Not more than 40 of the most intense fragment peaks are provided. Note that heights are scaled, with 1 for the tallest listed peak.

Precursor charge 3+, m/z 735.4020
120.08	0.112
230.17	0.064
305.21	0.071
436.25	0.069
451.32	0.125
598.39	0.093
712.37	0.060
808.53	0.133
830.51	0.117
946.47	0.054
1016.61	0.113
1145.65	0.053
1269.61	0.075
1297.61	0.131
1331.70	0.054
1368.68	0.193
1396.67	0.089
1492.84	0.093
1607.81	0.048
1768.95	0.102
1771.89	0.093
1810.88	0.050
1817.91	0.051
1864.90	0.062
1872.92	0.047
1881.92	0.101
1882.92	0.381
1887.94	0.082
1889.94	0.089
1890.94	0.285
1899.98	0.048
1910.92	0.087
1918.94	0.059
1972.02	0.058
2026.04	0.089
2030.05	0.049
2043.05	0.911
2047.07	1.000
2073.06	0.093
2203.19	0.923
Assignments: {"451.32": "y1 +K(tmtpro)", "598.39": "y2 +F", "808.53": "y4 +PL", "1145.65": "y7 +E(na)SV", "1492.84": "y10 +SFI", "1768.95": "y12 +FE", "436.25": "b1 +(tmtpro)-M", "712.37": "b3 +FE", "946.47": "b5 +SF", "1297.61": "b8 +IE(na)S", "1396.67": "b9 +V", "1269.61": "a8", "1368.68": "a9", "120.08": "immonium F", "305.21": "cleaved tag"}
Best hit: (tmtpro)-MFESFIESVPLFK(tmtpro) plus a sodium ion in place of a proton (+21.982 Da), site not determined
Probability correct: 0.90
Taxon: Rattus norvegicus
Neutral mass: 2203.184 Da

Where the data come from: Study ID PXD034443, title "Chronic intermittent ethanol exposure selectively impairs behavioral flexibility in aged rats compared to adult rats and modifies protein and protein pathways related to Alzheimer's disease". This one is from Rattus norvegicus. Recorded for this sample: material: hippocampus; time: aged (70 weeks old at start); tmt mix: ethanol gavage and water gavage rats; fraction: 18. Protein digestion was performed with trypsin. Data acquired on Q Exactive HF.